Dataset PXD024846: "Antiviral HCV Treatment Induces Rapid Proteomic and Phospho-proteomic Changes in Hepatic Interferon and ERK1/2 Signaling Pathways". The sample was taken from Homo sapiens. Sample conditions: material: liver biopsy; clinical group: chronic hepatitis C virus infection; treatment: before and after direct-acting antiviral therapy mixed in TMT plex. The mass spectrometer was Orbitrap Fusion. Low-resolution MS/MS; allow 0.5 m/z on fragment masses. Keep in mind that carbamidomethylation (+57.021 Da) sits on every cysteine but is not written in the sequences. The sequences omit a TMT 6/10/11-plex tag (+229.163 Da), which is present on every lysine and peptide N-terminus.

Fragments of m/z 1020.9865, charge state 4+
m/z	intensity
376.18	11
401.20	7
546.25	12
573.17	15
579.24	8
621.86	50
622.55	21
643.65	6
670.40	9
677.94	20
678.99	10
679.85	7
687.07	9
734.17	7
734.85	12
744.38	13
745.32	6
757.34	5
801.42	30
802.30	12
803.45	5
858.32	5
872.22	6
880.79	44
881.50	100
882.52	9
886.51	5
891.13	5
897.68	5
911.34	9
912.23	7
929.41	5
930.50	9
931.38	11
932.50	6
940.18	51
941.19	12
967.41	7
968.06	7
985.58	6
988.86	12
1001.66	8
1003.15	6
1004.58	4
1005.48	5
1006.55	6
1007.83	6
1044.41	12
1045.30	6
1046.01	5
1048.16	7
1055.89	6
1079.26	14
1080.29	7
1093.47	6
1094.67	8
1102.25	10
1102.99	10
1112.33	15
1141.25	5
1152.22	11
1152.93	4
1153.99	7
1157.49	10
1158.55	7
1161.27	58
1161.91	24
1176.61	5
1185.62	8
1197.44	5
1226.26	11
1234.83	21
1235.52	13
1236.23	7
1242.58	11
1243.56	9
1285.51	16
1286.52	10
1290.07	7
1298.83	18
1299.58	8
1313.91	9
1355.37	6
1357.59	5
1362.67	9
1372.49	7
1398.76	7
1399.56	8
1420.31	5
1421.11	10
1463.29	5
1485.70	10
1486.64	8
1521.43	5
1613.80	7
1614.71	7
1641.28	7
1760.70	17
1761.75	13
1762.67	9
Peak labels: {"376.18": "y1", "401.20": "y6^2+", "546.25": "y3", "573.17": "b3", "621.86": "y10^2+", "744.38": "y5", "745.32": "y5 isotope", "757.34": "b5", "801.42": "y6", "802.30": "y6 isotope", "858.32": "b6", "880.79": "b14^2+", "911.34": "y15^2+", "930.50": "y7", "940.18": "y16^2+", "1004.58": "y17^2+", "1044.41": "b8", "1045.30": "b8 isotope", "1102.25": "b18^2+", "1112.33": "y19^2+", "1157.49": "b9", "1158.55": "b9 isotope", "1161.27": "y20^2+", "1185.62": "y21-98^2+", "1234.83": "y21^2+", "1242.58": "y10", "1243.56": "y10 isotope", "1285.51": "b10", "1286.52": "b10 isotope", "1298.83": "y22^2+", "1357.59": "y11", "1362.67": "b23^2+", "1372.49": "b11", "1398.76": "y24^2+", "1485.70": "b12", "1486.64": "b12 isotope", "1760.70": "b14", "1761.75": "b14 isotope"}
First choice: EVDPSTGELQSLQM(+15.99)PESEGPS(+79.97)SLDPSQEGPTGLK
Posterior probability: 50%
Runners-up: EVDPSTGELQSLQM(+15.99)PESEGPSS(+79.97)LDPSQEGPTGLK (confidence 40%); EVDPSTGELQSLQM(+15.99)PES(+79.97)EGPSSLDPSQEGPTGLK (confidence 5%)
The peaks do not settle the modification site.
Neutral mass: 4079.917 Da